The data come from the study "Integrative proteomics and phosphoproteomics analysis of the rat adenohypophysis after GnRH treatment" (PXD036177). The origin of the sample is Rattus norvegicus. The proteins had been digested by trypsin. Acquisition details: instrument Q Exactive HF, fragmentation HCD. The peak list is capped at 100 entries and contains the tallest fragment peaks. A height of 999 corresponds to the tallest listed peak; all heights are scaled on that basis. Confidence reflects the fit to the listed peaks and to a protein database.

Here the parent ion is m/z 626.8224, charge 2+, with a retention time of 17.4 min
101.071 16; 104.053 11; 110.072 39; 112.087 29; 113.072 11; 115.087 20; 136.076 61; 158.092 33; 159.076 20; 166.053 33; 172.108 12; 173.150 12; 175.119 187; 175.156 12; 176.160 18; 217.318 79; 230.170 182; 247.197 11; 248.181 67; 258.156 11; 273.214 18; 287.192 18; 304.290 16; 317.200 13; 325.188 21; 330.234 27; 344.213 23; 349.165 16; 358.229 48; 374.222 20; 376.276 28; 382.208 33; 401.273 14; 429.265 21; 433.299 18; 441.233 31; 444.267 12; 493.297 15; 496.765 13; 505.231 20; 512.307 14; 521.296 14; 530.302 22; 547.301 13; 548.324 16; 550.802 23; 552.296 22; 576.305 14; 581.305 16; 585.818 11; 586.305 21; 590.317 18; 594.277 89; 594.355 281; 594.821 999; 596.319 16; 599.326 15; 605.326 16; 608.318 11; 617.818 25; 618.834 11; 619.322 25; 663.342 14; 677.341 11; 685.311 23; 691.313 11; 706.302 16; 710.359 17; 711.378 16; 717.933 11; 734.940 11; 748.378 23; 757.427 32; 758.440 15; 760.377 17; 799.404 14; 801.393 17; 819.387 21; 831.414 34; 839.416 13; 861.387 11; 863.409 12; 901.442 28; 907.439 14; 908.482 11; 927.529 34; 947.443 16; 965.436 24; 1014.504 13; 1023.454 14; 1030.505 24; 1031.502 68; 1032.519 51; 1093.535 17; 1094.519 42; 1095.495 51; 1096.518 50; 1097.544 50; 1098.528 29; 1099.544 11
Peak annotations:
- 175.119: y1 +R
- 590.317: y5
- 677.341: y6 +S
- 358.229: b1 +[TMT6plex]-Q
- 429.265: b2 +A
- 576.305: b3 +M[Oxidation]
- 663.342: b4 +S
- 965.436: b7 +MGN
- 158.092: y1-NH3
- 760.377: y7-CH4SO
- 831.414: y8-CH4SO
- 512.307: b3-CH4SO
- 901.442: b7-CH4SO
- 947.443: b7-H2O
- 330.234: a1
- 401.273: a2
- 594.821: p-CH4SO^2
- 617.818: p-H2O^2
- 101.071: Q immonium
- 104.053: M immonium
- 112.087: R-NH3 immonium
- 230.170: tag ion
Best hit: [TMT6plex]-QAM[Oxidation]SMGNLR 90%
Modifications: a TMT 6/10/11-plex tag on the N-terminus and oxidation on M3; Elemental formula: C47[13C]4H90N15[15N]O16S2; Monoisotopic mass: 1251.6267 Da; Precursor mass error: +2.9 ppm; Share of listed intensity explained: 46%; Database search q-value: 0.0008; Organism: Rattus norvegicus
Likely interfering peptide: [TMT6plex]-C[Carbamidomethyl]DSNLQMR (2+, m/z 626.80): b2 505.231, y4 547.301, b4 706.302, y6 748.378, b5 819.387, y7 863.409